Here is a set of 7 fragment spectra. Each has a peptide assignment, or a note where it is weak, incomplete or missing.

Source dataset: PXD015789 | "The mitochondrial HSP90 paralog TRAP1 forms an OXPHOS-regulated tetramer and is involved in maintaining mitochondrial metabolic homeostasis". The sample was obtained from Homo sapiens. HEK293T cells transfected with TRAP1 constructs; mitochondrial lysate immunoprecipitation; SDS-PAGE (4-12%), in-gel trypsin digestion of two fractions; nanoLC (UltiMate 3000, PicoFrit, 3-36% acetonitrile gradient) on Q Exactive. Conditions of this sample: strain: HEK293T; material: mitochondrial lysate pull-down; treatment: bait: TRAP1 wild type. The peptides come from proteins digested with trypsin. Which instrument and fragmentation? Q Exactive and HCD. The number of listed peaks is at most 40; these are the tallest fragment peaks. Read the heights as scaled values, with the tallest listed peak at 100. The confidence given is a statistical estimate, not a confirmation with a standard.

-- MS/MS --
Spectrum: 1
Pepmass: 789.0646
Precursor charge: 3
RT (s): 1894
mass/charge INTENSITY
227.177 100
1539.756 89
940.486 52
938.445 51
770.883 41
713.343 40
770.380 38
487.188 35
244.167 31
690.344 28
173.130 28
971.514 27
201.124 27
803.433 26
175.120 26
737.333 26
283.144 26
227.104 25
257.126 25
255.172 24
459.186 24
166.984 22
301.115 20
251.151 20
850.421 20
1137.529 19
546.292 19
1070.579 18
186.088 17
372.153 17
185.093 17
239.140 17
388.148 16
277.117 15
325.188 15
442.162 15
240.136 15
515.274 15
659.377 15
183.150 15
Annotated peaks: 227.18 a2+, 255.17 b2+, 257.13 int GQA, 301.12 int DGQ, 372.15 int DGQA, 388.15 int SDGQ, 487.19 int PEME, 690.34 y6+, 713.34 b7+, 737.33 int PEMEIH, 770.38 y13++, 770.88 y13++ isotope, 803.43 y7+, 940.49 y8+, 1539.76 y13+
Best match: (+42.01)-LVSDGQALPEMEIHLQTNAEK
P(correct): 40%
Alternative assignments: -

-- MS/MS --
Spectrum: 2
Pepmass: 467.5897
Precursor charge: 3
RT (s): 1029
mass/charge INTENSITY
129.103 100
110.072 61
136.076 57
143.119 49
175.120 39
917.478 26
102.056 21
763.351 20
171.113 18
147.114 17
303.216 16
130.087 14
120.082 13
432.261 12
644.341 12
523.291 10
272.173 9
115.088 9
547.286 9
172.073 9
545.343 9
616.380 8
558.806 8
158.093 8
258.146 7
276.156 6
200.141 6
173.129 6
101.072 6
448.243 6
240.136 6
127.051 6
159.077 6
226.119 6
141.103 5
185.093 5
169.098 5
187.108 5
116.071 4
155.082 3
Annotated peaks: -
Best match: no reliable match

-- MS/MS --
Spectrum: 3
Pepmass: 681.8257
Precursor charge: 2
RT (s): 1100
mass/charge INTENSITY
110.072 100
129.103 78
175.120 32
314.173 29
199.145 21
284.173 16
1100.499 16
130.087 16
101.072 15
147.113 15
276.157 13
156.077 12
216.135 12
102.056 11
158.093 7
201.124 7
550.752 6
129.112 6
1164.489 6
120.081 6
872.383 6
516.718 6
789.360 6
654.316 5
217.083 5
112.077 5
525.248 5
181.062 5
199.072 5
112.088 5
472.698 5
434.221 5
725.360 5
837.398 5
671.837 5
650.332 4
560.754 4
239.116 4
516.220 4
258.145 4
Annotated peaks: 102.06 Imm-E, 110.07 Imm-H, 199.15 b2+, 258.15 y2-H2O+, 276.16 y2+, 314.17 b3+, 434.22 y4+, 525.25 y9++, 725.36 y7-CH4SO+, 789.36 y7+
Best match: VVDLM(+15.99)AHM(+15.99)ASKE
P(correct): 35%
Alternative assignments: -

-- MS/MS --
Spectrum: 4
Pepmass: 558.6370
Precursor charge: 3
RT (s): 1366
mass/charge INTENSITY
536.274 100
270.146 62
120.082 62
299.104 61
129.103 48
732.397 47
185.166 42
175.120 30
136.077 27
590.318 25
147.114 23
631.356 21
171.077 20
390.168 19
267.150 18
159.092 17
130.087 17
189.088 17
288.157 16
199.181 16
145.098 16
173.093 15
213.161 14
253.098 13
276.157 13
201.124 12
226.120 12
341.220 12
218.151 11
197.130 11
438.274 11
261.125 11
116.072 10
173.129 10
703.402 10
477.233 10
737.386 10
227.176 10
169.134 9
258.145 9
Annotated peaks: 129.10 y1-H2O+, 130.09 y1-NH3+, 147.11 y1+, 185.17 a2+, 201.12 y2-NH3+, 213.16 b2+, 218.15 y2+, 288.16 y5++, 703.40 y6+
Best match: IVTATEQEVKEDIAK
P(correct): 85%
Alternative assignments: -
Mods: none | Elemental formula: C72H124N18O27 | Monoisotopic mass: 1672.8883 Da | Mass error: +0.5 ppm | Species: Homo sapiens

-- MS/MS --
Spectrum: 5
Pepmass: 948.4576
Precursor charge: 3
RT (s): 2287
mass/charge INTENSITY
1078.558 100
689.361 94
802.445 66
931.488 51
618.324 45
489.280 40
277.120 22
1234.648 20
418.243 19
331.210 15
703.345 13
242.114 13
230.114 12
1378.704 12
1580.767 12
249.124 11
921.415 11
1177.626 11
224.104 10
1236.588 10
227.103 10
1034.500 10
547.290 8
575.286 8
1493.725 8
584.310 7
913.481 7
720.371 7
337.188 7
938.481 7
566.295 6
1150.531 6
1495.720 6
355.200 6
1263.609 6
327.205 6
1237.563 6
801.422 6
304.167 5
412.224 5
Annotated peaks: 224.10 int PGS-H2O, 230.11 b3+, 242.11 int PGS, 249.12 int FE-CO, 277.12 int FE, 304.17 int GVF, 331.21 y3+, 355.20 int PGSL, 412.22 int PGSLG, 418.24 y4+, 489.28 y5+, 566.30 b7-H2O+, 575.29 int PGSLGY, 584.31 b7+, 618.32 y6+, 689.36 y7+, 802.45 y8+, 913.48 y9-H2O+, 931.49 y9+, 1078.56 y10+, 1150.53 b11+, 1177.63 y11+, 1234.65 y12+, 1263.61 b12+, 1378.70 y14+, 1493.73 y15+, 1580.77 y16+
Best match: SAAPGSLGYQW(+31.99)LSDGSGVFEIAEASGVR
P(correct): 85%
Alternative assignments: -
Mods: dioxidation on W11 | Elemental formula: C124H187N33O44 | Monoisotopic mass: 2842.3410 Da | Mass error: +3.5 ppm | Species: Homo sapiens

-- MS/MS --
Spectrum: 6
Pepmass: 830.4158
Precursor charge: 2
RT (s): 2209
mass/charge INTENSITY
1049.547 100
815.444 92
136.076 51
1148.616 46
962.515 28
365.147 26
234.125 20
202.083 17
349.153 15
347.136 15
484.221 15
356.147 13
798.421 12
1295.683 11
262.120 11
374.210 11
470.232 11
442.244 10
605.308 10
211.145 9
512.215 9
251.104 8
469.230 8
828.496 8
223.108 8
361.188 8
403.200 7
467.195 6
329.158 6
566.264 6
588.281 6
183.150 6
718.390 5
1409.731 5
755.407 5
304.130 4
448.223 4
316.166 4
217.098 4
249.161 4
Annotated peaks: 136.08 Imm-Y, 183.15 int PL-CO, 202.08 int SN, 211.15 int PL, 223.11 a2+, 234.13 int NF-CO, 251.10 b2+, 262.12 int NF, 329.16 y3+, 347.14 b3-H2O+, 349.15 int SNF, 361.19 int NFV, 365.15 b3+, 374.21 int PLY, 442.24 y4+, 448.22 int SNFV, 484.22 a4+, 512.22 b4+, 588.28 y5-NH3+, 605.31 y5+, 718.39 y6+, 798.42 y7-NH3+, 815.44 y7+, 962.52 y8+, 1049.55 y9+, 1148.62 y10+, 1295.68 y11+, 1409.73 y12+
Best match: YSNFVSFPLYLN(-17.03)GR
P(correct): 70%
Alternative assignments: -

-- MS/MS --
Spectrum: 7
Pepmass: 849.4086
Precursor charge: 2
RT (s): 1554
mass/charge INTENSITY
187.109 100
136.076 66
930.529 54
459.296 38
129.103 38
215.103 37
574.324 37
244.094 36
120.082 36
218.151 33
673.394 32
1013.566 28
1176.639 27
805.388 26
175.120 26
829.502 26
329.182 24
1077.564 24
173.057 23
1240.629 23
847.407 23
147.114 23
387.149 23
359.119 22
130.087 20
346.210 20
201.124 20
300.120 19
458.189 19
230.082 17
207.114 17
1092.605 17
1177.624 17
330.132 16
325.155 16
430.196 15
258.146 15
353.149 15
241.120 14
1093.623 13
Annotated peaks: 129.10 y1-H2O+, 130.09 y1-NH3+, 136.08 Imm-Y, 147.11 y1+, 173.06 int DG, 187.11 a2+, 201.12 y2-NH3+, 215.10 b2+, 218.15 y2+, 244.09 int DGA, 258.15 int TK(+27.99), 329.18 y3-NH3+, 330.13 b3+, 346.21 y3+, 387.15 b4+, 430.20 a5+, 458.19 b5+, 459.30 y4+, 574.32 y5+, 673.39 y6+, 930.53 y8+, 1013.57 y9-CH4SO+, 1077.56 y9+, 1176.64 y10-CH4SO+, 1240.63 y10+
Best match: DVDGAYM(+15.99)TK(+27.99)VDLQAK
P(correct): 90%
Alternative assignments: -
Mods: oxidation on M7 and formylation on K9 | Elemental formula: C72H116N18O27S | Monoisotopic mass: 1696.7978 Da | Mass error: +2.9 ppm | Species: Homo sapiens